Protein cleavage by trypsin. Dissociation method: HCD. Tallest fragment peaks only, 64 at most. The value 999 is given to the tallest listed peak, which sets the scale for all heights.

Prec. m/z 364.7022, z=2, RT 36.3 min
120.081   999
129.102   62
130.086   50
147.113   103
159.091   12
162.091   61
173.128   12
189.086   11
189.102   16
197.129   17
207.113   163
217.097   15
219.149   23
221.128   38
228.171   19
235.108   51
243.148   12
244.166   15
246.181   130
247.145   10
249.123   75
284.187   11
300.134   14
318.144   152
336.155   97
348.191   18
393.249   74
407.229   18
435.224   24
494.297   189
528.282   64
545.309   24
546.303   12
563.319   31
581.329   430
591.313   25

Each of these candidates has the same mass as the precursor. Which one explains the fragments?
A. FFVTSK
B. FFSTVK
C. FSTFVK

FSTFVK, option C. Totals of matched b and y ions: 2 for A, 3 for B and 7 for C.

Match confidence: 99%
Ions assigned: 120.08 immonium F, 129.10 y1-H2O+, 130.09 y1-NH3+, 147.11 y1+, 189.09 internal-ST, 207.11 a2+, 217.10 b2-H2O+, 219.15 internal-FV-CO, 221.13 internal-TF-CO, 228.17 y2-H2O+, 235.11 b2+, 246.18 y2+, 247.15 internal-FV, 249.12 internal-TF, 318.14 b3-H2O+, 336.16 b3+, 348.19 internal-TFV, 393.25 y3+, 435.22 internal-STFV, 494.30 y4+, 563.32 y5-H2O+, 581.33 y5+